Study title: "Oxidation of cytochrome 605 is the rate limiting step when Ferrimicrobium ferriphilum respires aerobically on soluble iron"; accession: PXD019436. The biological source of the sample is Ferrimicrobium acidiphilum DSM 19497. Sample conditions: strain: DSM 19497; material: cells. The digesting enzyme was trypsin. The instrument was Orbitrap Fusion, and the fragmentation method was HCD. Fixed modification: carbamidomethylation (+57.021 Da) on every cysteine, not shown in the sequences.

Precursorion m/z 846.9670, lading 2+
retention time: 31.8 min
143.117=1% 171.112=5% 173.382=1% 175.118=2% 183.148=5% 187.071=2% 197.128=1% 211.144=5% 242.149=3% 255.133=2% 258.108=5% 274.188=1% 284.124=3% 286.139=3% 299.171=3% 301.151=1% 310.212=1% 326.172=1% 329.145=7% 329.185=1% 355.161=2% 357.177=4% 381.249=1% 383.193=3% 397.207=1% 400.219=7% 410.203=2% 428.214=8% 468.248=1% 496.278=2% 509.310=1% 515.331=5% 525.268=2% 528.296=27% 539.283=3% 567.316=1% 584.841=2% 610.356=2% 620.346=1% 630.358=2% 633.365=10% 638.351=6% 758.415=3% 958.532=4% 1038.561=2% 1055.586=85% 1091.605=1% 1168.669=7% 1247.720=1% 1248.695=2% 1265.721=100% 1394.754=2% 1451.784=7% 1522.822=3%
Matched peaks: {"175.118": "y1", "274.188": "y2", "515.331": "y4", "630.358": "y5", "758.415": "y6", "958.532": "y8", "1055.586": "y9", "528.296": "y9++", "1168.669": "y10", "584.841": "y10++", "1265.721": "y11", "633.365": "y11++", "1394.754": "y12", "1451.784": "y13", "1522.822": "y14", "171.112": "b2", "242.149": "b3", "299.171": "b4", "428.214": "b5", "525.268": "b6", "638.351": "b7", "1038.561": "y9-NH3", "1247.720": "y11-H2O", "1248.695": "y11-NH3", "410.203": "b5-H2O", "620.346": "b7-H2O", "143.117": "a2", "400.219": "a5", "610.356": "a7", "183.148": "int PL-CO", "187.071": "int GE", "211.144": "int PL", "258.108": "int AGE", "284.124": "int GEP", "329.145": "int AAGE", "329.185": "int LSQ", "355.161": "int AGEP", "357.177": "int DQI", "397.207": "int GEPL"}
Candidate: VAAGEPLPLSQDQIVR, 99%
Modifications: none
Formula: C74H125N21O24
Calculated mass: 1691.9206 Da
Precursor mass error: -0.7 ppm
Matched intensity: 93%
Cleavages seen: 12 of 15
Taxon: Ferrimicrobium acidiphilum
Observed mass: 1691.919 Da